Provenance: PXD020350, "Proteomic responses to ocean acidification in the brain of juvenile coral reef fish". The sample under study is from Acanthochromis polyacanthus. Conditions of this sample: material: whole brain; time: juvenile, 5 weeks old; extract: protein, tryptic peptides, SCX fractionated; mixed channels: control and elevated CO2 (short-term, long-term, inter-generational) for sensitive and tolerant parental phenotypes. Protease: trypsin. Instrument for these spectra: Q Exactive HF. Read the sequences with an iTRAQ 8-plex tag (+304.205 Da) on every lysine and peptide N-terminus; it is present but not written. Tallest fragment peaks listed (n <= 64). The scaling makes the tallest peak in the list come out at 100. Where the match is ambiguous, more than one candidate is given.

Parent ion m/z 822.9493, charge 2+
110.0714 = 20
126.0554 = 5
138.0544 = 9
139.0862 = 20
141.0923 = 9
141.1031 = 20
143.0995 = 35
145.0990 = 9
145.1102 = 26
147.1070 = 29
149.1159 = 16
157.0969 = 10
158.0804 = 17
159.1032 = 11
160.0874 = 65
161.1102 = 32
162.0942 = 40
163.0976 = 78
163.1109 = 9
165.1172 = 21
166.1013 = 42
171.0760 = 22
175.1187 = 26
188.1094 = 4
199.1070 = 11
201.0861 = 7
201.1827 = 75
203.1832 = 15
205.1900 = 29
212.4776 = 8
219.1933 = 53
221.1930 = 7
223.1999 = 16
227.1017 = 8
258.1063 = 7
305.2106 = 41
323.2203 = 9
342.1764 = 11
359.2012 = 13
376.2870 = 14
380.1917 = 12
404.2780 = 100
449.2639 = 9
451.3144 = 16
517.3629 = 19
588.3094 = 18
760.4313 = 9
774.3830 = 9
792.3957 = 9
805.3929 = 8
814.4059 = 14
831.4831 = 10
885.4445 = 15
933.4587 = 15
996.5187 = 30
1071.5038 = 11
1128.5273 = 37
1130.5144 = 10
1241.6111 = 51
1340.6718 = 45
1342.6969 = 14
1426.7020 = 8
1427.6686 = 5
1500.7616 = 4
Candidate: VLGGEAPETQPSR (confidence 0.99)
Modified residues: only the fixed ones | Formula: C63[13C]7H117N20[15N]O24 | Monoisotopic mass: 1643.8786 Da | Precursor error: +3.3 ppm | Share of listed intensity explained: 28% | Cleavages seen: 8 of 12 | Taxon: Acanthochromis polyacanthus | Residues the ladder does not order: G4-E5, P7-E8, T9-Q10, P11-S12
Peak identities: 175.1187 is y1 | 258.1063 is int GEA | 305.2106 is whole tag | 342.1764 is y3-NH3 | 359.2012 is y3 | 376.2870 is a1 | 404.2780 is b1 | 517.3629 is b2 | 588.3094 is y5 | 814.4059 is y7 | 831.4831 is b6 | 885.4445 is y8 | 1071.5038 is y10 | 1128.5273 is y11 | 1241.6111 is y12